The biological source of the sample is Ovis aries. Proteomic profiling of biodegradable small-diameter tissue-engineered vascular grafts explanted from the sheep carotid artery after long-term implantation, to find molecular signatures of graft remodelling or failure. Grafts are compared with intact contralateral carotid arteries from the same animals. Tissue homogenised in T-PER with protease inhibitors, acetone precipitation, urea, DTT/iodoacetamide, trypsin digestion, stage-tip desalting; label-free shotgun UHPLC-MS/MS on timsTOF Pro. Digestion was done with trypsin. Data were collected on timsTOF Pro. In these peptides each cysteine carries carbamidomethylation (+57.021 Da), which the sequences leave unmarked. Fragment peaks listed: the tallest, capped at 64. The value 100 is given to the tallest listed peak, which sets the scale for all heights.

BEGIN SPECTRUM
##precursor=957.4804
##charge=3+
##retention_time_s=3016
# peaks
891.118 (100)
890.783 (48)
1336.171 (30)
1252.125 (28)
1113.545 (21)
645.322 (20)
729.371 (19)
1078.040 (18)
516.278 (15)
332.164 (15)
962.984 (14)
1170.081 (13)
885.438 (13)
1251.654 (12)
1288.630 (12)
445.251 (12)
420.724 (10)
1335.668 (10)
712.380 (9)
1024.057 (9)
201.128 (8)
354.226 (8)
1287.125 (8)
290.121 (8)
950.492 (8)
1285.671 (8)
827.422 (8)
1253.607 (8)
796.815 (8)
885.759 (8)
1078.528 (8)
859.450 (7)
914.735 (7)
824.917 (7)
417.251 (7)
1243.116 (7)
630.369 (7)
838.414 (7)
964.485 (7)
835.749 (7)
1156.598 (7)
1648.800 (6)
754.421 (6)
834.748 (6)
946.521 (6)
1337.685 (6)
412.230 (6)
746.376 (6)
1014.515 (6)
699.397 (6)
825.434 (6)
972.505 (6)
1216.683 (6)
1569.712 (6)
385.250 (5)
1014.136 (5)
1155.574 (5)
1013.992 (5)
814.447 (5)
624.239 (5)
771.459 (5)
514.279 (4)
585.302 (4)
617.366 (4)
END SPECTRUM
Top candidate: SIPAYLAETLYYAMKGAGTDDHTLIR
P(correct): 0.90
Precursor error: -4.4 ppm | Intensity explained: 43% | Backbone bonds with an ion: 9 of 25 | Residues whose order the peaks leave open: S1-I2, A4-Y5, E8-T9, L10-Y11, Y12-K15, G16-D20, D21-R26
Interpreted peaks: [(754.421, "y6"), (824.917, "y15^2+"), (827.422, "b8-H2O"), (890.783, "y24^3+"), (891.118, "y24^3+ isotope"), (962.984, "y17^2+"), (1078.040, "y19^2+"), (1113.545, "y20^2+"), (1155.574, "y11"), (1170.081, "y21^2+"), (1243.116, "y22-NH3^2+"), (1287.125, "y23^2+"), (1335.668, "y24^2+"), (1336.171, "y24^2+ isotope"), (1648.800, "y15")]